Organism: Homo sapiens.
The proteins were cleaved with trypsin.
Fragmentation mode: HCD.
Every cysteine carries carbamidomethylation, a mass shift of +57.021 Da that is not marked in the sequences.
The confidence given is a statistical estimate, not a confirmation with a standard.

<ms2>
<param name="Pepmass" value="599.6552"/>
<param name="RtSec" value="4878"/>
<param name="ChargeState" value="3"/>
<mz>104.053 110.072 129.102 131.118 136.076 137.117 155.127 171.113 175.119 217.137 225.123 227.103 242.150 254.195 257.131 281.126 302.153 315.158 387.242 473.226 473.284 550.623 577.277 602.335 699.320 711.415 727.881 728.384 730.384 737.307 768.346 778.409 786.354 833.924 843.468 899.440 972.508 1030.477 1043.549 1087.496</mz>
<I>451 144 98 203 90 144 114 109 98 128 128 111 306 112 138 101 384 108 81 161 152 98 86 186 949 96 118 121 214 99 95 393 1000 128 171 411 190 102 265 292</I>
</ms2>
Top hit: LQTGPEKAELQELNAR, very high, 99%
Elemental formula: C76H129N23O27; Theoretical neutral mass: 1795.9428 Da; Precursor mass error: +0.5 ppm; Explained intensity: 27%; Backbone bonds with an ion: 8 of 15; From protein: Synemin (SYNM, O15061); Location: 6-21; Order not fixed by the main ion series: L1-Q2, G4-K7, Q11-E12, L13-A15
Ion assignments:
  175.119 y1
  225.123 b2-NH3
  242.150 b2
  473.284 y4
  727.881 y13(2+)
  728.384 y13(2+) isotope
  730.384 y6
  778.409 y14(2+)
  833.924 y15-NH3(2+)
  843.468 y7
  972.508 y8
  1043.549 y9